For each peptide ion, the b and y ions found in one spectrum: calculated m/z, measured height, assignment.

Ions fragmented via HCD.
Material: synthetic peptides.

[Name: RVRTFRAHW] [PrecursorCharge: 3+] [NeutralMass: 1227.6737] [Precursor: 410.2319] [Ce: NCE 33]
#m/z;intensidade;atribuição
205.097;999;y1
206.643;279;b3^2
342.156;422;y2
408.751;234;b6^2
444.270;466;b7^2
512.799;494;b8^2
716.363;208;y5
817.410;150;y6

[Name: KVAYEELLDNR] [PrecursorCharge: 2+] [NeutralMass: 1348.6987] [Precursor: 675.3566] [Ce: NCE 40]
#m/z;intensidade;atribuição
175.119;189;y1
228.171;59;b2
289.162;999;y2
299.208;56;b3
404.189;67;y3
517.273;69;y4
591.314;9;b5
630.357;171;y5
759.400;166;y6
888.442;174;y7
1051.505;182;y8
1122.543;476;y9
1221.611;153;y10

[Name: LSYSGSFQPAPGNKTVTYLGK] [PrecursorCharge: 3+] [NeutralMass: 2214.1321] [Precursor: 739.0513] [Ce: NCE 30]
#m/z;intensidade;atribuição
147.113;217;y1
159.113;54;y3^2
201.123;500;b2
204.134;287;y2
317.218;189;y3
451.219;127;b4
480.282;147;y4
589.332;847;y11^2
673.377;999;y13^2
680.398;95;y6
781.445;191;y7
810.941;150;y15^2
854.457;121;y16^2
870.399;88;b8
882.968;640;y17^2
926.484;740;y18^2
1008.015;505;y19^2
1051.531;350;y20^2
1177.658;757;y11
1345.747;933;y13

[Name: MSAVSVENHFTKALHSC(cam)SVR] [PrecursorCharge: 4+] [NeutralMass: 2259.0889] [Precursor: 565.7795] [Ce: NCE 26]
#m/z;intensidade;atribuição
175.119;25;y1
219.080;203;b2
261.129;16;y4^2
290.117;88;b3
373.174;31;y6^2
389.185;41;b4
519.597;47;y13^3
521.250;27;y4
529.282;23;y9^2
562.611;20;y14^3
579.806;34;y10^2
580.623;60;b16^3
595.634;106;y15^3
608.282;56;y5
624.644;843;y16^3
657.667;436;y17^3
666.324;22;b12^2
681.346;827;y18^3
701.843;23;b13^2
710.357;999;y19^3
721.870;42;y12^2
778.891;37;y13^2
843.412;55;y14^2
892.947;28;y15^2
936.463;124;y16^2